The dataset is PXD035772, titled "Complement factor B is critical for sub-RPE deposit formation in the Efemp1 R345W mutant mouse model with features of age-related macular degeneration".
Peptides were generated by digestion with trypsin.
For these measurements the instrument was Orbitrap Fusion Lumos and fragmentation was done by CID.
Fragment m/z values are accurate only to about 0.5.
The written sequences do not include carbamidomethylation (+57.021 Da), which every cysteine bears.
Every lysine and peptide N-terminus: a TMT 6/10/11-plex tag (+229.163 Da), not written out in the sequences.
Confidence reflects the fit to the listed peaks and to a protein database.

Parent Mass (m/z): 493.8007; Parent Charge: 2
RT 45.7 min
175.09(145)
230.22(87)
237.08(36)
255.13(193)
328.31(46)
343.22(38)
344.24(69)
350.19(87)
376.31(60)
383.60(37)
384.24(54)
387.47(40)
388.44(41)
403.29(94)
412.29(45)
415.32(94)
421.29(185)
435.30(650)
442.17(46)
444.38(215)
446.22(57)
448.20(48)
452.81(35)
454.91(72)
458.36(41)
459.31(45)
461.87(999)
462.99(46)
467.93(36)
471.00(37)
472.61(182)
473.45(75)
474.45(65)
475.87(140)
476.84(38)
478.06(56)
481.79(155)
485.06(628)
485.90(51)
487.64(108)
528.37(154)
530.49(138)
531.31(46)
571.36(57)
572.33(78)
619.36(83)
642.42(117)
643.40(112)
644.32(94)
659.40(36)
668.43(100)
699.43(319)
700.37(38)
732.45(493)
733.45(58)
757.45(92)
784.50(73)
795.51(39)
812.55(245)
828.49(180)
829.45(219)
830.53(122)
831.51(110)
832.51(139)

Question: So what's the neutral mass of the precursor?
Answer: It is 985.587 Da, since (m/z − 1.00728) × 2 gives that value.

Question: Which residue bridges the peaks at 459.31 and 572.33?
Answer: Spacing 113.02 -> leucine or isoleucine (L/I), residue mass 113.08.

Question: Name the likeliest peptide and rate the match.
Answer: NALNGIR
Est. probability: 0.98

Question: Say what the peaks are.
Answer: 175.09 y1, 230.22 y4^2, 328.31 y3-NH3, 344.24 b1, 415.32 b2, 459.31 y4, 485.06 precursor-H2O^2, 528.37 b3, 572.33 y5, 642.42 b4, 643.40 y6, 699.43 b5, 700.37 b5 isotope, 784.50 a6, 795.51 b6-NH3, 812.55 b6

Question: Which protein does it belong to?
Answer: RNA-binding protein with multiple splicing (Rbpms, Q9WVB0), residues 79 to 85 (shared; other genes: 1).

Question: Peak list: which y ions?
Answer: y1, y4, y5 and y6.

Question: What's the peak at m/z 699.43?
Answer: Assignment for m/z 699.43: b5, i.e. the first 5 residues (NALNG), charge 1+.

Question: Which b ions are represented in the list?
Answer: b1, b2, b3, b4, b5 and b6.